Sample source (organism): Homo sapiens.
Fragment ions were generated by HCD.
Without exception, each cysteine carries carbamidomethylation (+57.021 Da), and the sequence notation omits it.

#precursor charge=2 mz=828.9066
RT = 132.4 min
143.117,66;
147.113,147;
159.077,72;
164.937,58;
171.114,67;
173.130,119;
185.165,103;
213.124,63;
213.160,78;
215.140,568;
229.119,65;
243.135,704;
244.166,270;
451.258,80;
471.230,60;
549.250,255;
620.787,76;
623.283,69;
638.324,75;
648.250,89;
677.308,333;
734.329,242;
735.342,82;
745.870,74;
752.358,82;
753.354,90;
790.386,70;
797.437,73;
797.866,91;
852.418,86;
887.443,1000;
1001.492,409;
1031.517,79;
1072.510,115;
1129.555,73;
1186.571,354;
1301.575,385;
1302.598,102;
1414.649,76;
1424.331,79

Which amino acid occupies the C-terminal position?
Residue: methionine (M).

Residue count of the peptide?
It contains 15 residues.

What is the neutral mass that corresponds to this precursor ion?
Computed: 1655.799 Da. Method: (m/z − 1.00728) × 2.

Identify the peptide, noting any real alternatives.
ELLDGGANPLQRNEM, confident

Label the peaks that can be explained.
a2 215.14, int(LD) 229.12, b2 243.14, y4 549.25, b7-H2O 638.32, y5 677.31, b14-NH3^2 745.87, b8-H2O 752.36, b8-NH3 753.35, y6 790.39, y7 887.44, y8 1001.49, y9 1072.51, y10 1129.56, y11 1186.57, y12 1301.58

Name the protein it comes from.
Mitochondrial disaggregase (CLPB, Q9H078), residues 284 to 298.

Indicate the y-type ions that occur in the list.
y4, y5, y6, y7, y8, y9, y10, y11 and y12.